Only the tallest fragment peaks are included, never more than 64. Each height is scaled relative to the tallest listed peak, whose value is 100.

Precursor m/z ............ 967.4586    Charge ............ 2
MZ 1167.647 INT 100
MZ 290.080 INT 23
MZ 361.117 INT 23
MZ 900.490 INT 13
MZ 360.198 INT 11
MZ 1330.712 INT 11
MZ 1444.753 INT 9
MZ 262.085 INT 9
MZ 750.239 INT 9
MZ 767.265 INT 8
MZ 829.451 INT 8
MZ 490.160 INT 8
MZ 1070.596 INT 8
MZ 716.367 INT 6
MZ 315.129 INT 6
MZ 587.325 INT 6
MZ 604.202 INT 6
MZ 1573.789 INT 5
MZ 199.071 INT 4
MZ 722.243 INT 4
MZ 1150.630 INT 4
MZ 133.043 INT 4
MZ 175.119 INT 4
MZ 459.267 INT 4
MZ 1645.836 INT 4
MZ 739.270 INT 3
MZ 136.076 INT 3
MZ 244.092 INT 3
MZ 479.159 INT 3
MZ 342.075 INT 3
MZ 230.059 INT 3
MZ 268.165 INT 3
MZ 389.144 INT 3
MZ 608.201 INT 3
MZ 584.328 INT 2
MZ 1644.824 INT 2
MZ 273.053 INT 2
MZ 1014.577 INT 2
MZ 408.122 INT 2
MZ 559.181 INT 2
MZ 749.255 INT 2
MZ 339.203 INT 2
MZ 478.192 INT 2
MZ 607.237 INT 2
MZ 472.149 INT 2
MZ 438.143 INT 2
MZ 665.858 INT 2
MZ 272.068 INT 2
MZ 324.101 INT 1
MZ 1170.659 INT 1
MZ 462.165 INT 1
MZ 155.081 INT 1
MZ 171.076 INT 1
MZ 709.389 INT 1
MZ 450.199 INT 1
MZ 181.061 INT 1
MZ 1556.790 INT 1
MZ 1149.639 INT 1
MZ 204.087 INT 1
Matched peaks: 175.119 = y1 +R, 360.198 = y3 +GQ, 459.267 = y4 +V, 587.325 = y5 +Q, 716.367 = y6 +E, 829.451 = y7 +L, 900.490 = y8 +A, 1070.596 = y10 +GL, 1167.647 = y11 +P, 584.328 = y11(2+), 1330.712 = y12 +Y, 665.858 = y12(2+), 1444.753 = y13 +N, 1573.789 = y14 +E, 1644.824 = y15 +A, 290.080 = b2 +C[Carbamidomethyl]E, 361.117 = b3 +A, 490.160 = b4 +E, 604.202 = b5 +N, 767.265 = b6 +Y, 1149.639 = y11-H2O, 1150.630 = y11-NH3, 272.068 = b2-H2O, 472.149 = b4-H2O, 749.255 = b6-H2O, 750.239 = b6-NH3, 133.043 = a1, 262.085 = a2, 462.165 = a4, 739.270 = a6, 155.081 = int. PG, 244.092 = int. EN, 268.165 = int. PGL, 315.129 = int. AEN, 339.203 = int. PGLA, 478.192 = int. AENY, 136.076 = immonium Y, 1645.836 = y15 isotope
Possible peptides:
* C[Carbamidomethyl]EAENYPGLALEQVGQR | almost certain, 99%
Modifications: carbamidomethylation on C1
Precursor mass error: +1.4 ppm
Explained intensity: 88%
Cleavages seen: 13 of 16
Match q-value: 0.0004
Order taken from the database: C1-E2, G8-L9, G15-Q16

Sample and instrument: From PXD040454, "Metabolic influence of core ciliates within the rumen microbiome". Biological source: Capra hircus. Proteolytic enzyme: trypsin. MS instrument: Q Exactive HF.